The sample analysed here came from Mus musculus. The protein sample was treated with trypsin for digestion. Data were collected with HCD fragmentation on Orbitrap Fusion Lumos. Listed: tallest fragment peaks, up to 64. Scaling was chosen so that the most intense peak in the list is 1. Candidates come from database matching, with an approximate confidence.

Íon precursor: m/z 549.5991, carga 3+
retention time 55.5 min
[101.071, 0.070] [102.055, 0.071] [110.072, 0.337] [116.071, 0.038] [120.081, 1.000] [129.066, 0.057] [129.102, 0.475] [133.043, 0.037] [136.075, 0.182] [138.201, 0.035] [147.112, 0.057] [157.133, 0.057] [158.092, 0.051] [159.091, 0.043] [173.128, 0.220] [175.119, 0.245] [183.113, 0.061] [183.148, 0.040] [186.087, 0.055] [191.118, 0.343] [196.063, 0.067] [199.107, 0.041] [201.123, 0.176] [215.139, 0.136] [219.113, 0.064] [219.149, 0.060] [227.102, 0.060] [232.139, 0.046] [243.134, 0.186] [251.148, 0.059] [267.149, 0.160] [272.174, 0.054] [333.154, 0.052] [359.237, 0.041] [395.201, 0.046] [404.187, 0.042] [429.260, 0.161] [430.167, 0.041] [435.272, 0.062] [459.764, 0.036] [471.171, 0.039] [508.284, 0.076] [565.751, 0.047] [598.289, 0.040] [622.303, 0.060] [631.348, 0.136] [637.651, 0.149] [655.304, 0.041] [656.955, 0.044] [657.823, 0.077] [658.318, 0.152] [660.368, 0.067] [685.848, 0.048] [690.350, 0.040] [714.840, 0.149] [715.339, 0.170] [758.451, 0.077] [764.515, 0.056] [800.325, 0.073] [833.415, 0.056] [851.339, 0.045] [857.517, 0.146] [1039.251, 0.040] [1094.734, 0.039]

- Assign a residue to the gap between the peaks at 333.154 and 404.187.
  Delta = 71.033; match: alanine (A) (residue mass 71.037).

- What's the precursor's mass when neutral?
  The expression (m/z − 1.00728) × 3 evaluates to 1645.775 Da.

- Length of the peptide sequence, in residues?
  Peptide length = 14 residues.

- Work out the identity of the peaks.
  m/z 175.119: y1
m/z 232.139: y2
m/z 395.201: y3
m/z 508.284: y4
m/z 833.415: y7
m/z 565.751: y9 2+
m/z 622.303: y10 2+
m/z 657.823: y11 2+
m/z 714.840: y12 2+
m/z 219.113: b2
m/z 333.154: b3
m/z 404.187: b4
m/z 158.092: y1-NH3
m/z 191.118: a2
m/z 186.087: NA internal
m/z 251.148: HL internal
m/z 110.072: imm. H
m/z 120.081: imm. F
m/z 133.043: imm. C(cam)
m/z 136.075: imm. Y
m/z 715.339: y12 2+ 13C

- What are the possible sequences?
  1. AFNALC[+57.0215]HSTHLYGR, probability 99%

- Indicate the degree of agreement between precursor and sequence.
  The expected m/z is 549.6001, making the error -1.7 ppm.

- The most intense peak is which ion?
  The signal at m/z 120.081 corresponds to imm. F, namely the immonium ion of phenylalanine.

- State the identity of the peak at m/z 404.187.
  The signal at m/z 404.187 is annotated b4: the first 4 residues (AFNA), charge 1+.